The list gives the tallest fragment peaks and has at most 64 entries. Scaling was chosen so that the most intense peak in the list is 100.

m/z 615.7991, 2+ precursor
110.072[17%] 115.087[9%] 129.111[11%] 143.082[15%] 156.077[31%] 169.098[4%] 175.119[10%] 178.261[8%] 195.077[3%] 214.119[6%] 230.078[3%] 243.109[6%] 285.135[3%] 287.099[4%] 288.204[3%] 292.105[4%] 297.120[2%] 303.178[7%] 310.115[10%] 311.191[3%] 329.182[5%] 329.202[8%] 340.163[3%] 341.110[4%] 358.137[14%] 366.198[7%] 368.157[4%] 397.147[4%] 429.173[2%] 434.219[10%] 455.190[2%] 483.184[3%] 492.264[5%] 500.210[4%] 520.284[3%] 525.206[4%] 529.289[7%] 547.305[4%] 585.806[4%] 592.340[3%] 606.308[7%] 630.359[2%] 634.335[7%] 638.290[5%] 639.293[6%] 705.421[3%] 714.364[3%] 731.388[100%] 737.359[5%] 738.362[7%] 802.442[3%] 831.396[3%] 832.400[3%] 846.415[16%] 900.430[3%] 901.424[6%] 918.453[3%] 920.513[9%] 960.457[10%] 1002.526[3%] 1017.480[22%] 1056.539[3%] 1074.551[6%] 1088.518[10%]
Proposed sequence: AAAGNDPSLMQR
Estimated confidence: 99%
Lower-ranked matches: none close
PTMs: none
Monoisotopic mass: 1229.5823 Da
Error: +1.1 ppm
Explained intensity: 55%
From protein: Hemagglutinin protein (RHE_CH00555, Q2KCR3)
Position in protein: 317-328
Species: Rhizobium etli
Precursor neutral mass: 1229.584 Da
Labelled peaks:
y1 +R: 175.119
y2 +Q: 303.178
y3 +M: 434.219
y4 +L: 547.305
y5 +S: 634.335
y6 +P: 731.388
y6 2+: 366.198
y7 +D: 846.415
y8 +N: 960.457
y9 +G: 1017.480
y10 +A: 1088.518
b2 +AA: 143.082
b3 +A: 214.119
b6 +GND: 500.210
y4-H2O: 529.289
y6-NH3: 714.364
b5-NH3: 368.157
b6-NH3: 483.184
a2: 115.087
internal-ND: 230.078
internal-AGN: 243.109
internal-GND: 287.099
internal-AGND: 358.137

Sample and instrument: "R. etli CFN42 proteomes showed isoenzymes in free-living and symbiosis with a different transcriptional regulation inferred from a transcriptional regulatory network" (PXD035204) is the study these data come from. Species: Rhizobium etli CFN 42. Sample conditions: strain: CFN42; material: free-living cells; setting: free-living culture; time: 6 h growth; medium: minimal medium with ammonium chloride and succinate. The protease here was trypsin. Peptides were fragmented with HCD and the spectra were recorded on LTQ.